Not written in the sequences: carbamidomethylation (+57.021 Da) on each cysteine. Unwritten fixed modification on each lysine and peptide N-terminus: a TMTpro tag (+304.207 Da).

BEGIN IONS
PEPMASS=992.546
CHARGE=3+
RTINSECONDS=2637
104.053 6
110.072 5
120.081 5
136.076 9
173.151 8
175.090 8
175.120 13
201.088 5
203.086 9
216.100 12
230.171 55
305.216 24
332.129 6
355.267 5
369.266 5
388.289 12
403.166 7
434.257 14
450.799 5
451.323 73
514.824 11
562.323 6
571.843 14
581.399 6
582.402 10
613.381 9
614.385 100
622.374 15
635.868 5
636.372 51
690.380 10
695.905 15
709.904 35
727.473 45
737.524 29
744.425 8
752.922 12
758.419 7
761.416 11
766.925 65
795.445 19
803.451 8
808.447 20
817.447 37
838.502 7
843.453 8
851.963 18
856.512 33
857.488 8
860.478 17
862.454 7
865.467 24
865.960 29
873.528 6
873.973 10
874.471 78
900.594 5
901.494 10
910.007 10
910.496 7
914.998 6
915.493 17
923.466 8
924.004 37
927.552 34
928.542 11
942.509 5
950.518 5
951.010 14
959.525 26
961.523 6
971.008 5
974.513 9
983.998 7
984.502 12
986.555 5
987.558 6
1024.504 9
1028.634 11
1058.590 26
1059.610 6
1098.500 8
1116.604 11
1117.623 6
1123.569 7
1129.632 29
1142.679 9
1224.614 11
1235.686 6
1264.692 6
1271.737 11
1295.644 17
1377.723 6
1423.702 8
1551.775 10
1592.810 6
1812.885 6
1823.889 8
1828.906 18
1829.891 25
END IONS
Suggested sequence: KYQNEFNTNVAMAEIYK (secure, 99%)
Formula: C116[13C]21H214N26[15N]6O38S; Calculated mass: 2974.6044 Da; Bonds covered: 16 of 16; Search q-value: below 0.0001; From protein: Plexin-D1 (Plxnd1, Q3UH93); Position in protein: 1863-1879; Taxon: Mus musculus; Neutral mass: 2974.616 Da; Order not shown by the fragments: none
Marked peaks: 614.385 y2, 874.471 b9^2, 451.323 y1, 766.925 b7^2, 636.372 b5^2, 727.473 y3, 817.447 b8^2, 924.004 b10^2, 709.904 b6^2, 927.552 y5, 856.512 y4, 1129.632 y7, 737.524 b1, 865.960 b9-NH3^2, 1058.590 y6, 959.525 b11^2, 865.467 b9-H2O^2, 305.216 tag ion, 808.447 b8-H2O^2, 915.493 b10-NH3^2, 571.843 b4^2, 951.010 b11-NH3^2, 216.100 int. NT, 1271.737 b5, 514.824 b3^2, 1028.634 b3, 1142.679 b4, 203.086 int. AM, 974.513 y14^2, 136.076 immonium Y, 175.090 int. AM-CO, 838.502 y4-H2O, 758.419 b7-NH3^2, 403.166 int. AMAE, 332.129 int. MAE, 914.998 b10-H2O^2, 104.053 immonium M, 950.518 b11-H2O^2, 986.555 parent-H2O^3, 120.081 immonium F, 369.266 b1^2, 201.088 int. AE, 450.799 b2^2, 900.594 b2

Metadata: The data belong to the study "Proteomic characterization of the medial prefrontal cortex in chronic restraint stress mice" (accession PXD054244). The biological source of the sample is Mus musculus. The sample: material: medial prefrontal cortex. Digestion protease: trypsin. The instrument in this experiment was Orbitrap Fusion Lumos.